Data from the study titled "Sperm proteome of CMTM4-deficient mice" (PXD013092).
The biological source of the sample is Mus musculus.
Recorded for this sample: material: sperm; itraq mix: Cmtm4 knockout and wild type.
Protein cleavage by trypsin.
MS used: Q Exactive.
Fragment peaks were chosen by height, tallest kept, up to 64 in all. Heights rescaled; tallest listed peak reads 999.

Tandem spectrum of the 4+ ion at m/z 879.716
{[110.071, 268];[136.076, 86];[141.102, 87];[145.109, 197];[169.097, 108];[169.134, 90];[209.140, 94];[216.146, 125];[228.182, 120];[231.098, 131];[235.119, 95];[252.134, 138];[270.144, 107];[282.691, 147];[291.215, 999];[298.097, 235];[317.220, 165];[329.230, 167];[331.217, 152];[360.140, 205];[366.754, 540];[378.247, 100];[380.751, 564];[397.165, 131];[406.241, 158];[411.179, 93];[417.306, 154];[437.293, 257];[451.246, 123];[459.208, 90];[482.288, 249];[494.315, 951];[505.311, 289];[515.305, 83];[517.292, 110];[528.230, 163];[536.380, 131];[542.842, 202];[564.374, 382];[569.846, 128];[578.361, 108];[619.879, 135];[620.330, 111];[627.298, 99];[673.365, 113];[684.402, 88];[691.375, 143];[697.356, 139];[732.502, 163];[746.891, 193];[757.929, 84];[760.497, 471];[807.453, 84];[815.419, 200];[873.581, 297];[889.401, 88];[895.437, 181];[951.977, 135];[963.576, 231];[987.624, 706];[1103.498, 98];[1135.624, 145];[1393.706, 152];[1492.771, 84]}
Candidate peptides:
  (+144.10)-K(+144.10)FPVLNPATEEVIC(+57.02)HVEEGDK(+144.10)ADVDK(+144.10) 99%
Chemical formula: C144[13C]12H251N37[15N]4O48S | Share of listed intensity explained: 83% | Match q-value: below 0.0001 | Precursor neutral mass: 3514.835 Da | Stretches of unproven order: T9-E11, G19-D20, A22-D23
Matched peaks: y1 291.215; y2 406.241; y3 505.311; y5 691.375; y6 963.576; y6++ 482.288; y8 1135.624; y10 1393.706; y10++ 697.356; y11 1492.771; y11++ 746.891; y12++ 815.419; y13++ 895.437; y14++ 951.977; b1 417.306; b2 564.374; b2++ 282.691; b3++ 331.217; b4 760.497; b4++ 380.751; b5 873.581; b5++ 437.293; b6 987.624; b6++ 494.315; b7++ 542.842; b8++ 578.361; b11++ 757.929; b12++ 807.453; y5-H2O 673.365; b8-NH3++ 569.846; b9-H2O++ 619.879; b10-H2O++ 684.402; a2 536.380; a4 732.502; int PA-CO 141.102; int PA 169.097; int TE 231.098; int PAT-H2O 252.134; int PAT 270.144; int C(+57.02)H 298.097; int TEE 360.140; int C(+57.02)HV 397.165; int IC(+57.02)H 411.179; int TEEV 459.208; int PATEE 528.230; int PATEEV 627.298; H immonium 110.071; intact tag 145.109